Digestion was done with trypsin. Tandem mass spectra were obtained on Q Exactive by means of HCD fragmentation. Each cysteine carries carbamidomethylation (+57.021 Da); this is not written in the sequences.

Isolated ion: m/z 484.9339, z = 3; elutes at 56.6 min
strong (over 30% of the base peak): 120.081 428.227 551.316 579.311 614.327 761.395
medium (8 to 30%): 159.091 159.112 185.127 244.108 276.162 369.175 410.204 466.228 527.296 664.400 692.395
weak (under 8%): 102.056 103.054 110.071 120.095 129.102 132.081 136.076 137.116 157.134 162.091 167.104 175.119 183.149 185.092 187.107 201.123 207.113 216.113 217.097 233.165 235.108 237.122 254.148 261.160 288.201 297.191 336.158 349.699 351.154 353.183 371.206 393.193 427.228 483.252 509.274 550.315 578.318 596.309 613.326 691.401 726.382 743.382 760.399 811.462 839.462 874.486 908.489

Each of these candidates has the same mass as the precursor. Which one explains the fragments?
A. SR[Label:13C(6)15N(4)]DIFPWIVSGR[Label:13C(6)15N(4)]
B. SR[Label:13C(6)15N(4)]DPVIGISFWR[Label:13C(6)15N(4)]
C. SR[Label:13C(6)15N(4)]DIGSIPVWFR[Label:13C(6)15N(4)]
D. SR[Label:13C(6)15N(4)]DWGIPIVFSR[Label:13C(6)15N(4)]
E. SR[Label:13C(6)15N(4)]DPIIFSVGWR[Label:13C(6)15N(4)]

E.

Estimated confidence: 99%
What each peak is: immonium F (120.08) | immonium W (159.09) | SV-CO internal (159.11) | b3^2 (185.09) | y1 (185.13) | SV internal (187.11) | FS-CO internal (207.11) | GW-CO internal (216.11) | FS-H2O internal (217.10) | IF-CO internal (233.17) | FS internal (235.11) | b2-NH3 (237.12) | GW internal (244.11) | b2 (254.15) | IF internal (261.16) | b3 (369.18) | y2 (371.21) | y3 (428.23) | b4 (466.23) | y4 (527.30) | a5 (551.32) | b5 (579.31) | y5 (614.33) | a6 (664.40) | b6 (692.40) | y6-H2O (743.38) | y6 (761.40) | b7 (839.46) | y7 (874.49) | b8-H2O (908.49)